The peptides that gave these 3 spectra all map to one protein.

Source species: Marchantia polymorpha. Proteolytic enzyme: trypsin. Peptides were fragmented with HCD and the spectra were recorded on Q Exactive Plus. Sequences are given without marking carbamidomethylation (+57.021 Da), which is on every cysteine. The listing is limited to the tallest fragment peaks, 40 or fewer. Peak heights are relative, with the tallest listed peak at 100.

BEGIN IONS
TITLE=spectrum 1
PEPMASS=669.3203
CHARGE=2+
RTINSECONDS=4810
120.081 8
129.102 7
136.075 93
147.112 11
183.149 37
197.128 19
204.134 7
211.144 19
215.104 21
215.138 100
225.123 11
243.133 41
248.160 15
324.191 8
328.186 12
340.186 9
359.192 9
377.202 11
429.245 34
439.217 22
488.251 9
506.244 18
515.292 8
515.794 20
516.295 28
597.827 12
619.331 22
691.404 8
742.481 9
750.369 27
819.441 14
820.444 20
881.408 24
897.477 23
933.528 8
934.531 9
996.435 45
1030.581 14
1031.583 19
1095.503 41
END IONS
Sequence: EIVDMMLEETK
ID confidence: 99%
Fragment matches: 129.102 = y1-H2O+, 147.112 = y1+, 215.104 = internal VD, 215.138 = a2+, 225.123 = b2-H2O+, 243.133 = b2+, 248.160 = y2+, 324.191 = b3-H2O+, 328.186 = internal IVD, 359.192 = y3-H2O+, 377.202 = y3+, 439.217 = b4-H2O+, 506.244 = y4+, 619.331 = y5+, 750.369 = y6+, 881.408 = y7+, 996.435 = y8+, 1095.503 = y9+

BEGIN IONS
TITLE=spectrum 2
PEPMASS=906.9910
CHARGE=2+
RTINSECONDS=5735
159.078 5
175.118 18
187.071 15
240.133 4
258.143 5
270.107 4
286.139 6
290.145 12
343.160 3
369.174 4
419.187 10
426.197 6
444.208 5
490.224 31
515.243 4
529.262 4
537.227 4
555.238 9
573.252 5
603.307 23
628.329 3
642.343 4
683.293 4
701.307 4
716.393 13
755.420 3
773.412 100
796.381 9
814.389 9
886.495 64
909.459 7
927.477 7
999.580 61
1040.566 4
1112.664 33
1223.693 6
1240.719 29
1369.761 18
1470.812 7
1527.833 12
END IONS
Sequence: GEVGTEQLLLGLIAEDR
ID confidence: 99%
Fragment matches: 159.078 = a2+, 175.118 = y1+, 187.071 = b2+, 258.143 = a3+, 286.139 = b3+, 290.145 = y2+, 343.160 = b4+, 419.187 = y3+, 426.197 = b5-H2O+, 444.208 = b5+, 490.224 = y4+, 555.238 = b6-H2O+, 573.252 = b6+, 603.307 = y5+, 683.293 = b7-H2O+, 701.307 = b7+, 716.393 = y6+, 755.420 = y14-H2O++, 773.412 = y7+, 796.381 = b8-H2O+, 814.389 = b8+, 886.495 = y8+, 909.459 = b9-H2O+, 927.477 = b9+, 999.580 = y9+, 1040.566 = b10+, 1112.664 = y10+, 1223.693 = y11-NH3+, 1240.719 = y11+, 1369.761 = y12+, 1470.812 = y13+, 1527.833 = y14+

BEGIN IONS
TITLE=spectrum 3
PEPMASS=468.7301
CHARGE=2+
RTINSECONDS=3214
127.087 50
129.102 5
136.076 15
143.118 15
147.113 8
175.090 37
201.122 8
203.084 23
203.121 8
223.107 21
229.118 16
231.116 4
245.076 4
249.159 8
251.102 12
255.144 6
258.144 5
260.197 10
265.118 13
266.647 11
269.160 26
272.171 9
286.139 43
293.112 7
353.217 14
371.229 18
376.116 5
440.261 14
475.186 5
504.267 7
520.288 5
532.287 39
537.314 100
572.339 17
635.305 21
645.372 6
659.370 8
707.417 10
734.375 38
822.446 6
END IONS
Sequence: AMVMDELK
ID confidence: 99%
Fragment matches: 129.102 = y1-H2O+, 147.113 = y1+, 175.090 = a2+, 203.084 = b2+, 260.197 = y2+, 371.229 = y3-H2O+, 376.116 = internal MDE, 475.186 = internal VMDE, 504.267 = y4+, 635.305 = y5+, 734.375 = y6+
Probable co-eluting peptide: LDGIPPAPR (2+), giving 229.118 = b2+, 272.171 = y2+, 286.139 = b3+, 440.261 = y4+, 537.314 = y5+, 707.417 = y7+, 822.446 = y8+

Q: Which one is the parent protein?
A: Clp R domain-containing protein (AXG93_3988s1100, A0A176VLV1).

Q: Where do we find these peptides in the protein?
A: GEVGTEQLLLGLIAEDR (152-168), AMVMDELK (869-876), EIVDMMLEETK (903-913).

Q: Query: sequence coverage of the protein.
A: They cover 4% of the protein, 36 of its 1012 residues.